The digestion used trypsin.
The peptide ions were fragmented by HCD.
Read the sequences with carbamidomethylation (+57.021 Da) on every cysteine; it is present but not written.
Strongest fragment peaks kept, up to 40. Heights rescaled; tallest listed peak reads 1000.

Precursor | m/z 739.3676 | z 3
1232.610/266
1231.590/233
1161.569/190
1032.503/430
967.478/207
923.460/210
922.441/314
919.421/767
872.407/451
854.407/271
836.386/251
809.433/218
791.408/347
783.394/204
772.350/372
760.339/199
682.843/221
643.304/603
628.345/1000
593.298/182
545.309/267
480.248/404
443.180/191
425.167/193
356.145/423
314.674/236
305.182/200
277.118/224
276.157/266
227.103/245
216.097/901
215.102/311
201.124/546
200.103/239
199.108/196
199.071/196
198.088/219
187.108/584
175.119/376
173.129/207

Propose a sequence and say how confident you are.
SQTPEESLLAQLFEYGFEK (0.99)

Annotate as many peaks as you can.
198.09 b2-H2O, 199.07 b2-NH3, 216.10 b2, 276.16 y2, 356.15 internal PEE, 443.18 internal PEES, 480.25 y4, 643.30 y5, 772.35 y6, 872.41 b8, 919.42 y7, 967.48 b9-H2O, 1032.50 y8, 1231.59 y10

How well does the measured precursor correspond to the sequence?
Expected m/z 739.3634; deviation +5.6 ppm.

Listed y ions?
y2, y4, y5, y6, y7, y8 and y10.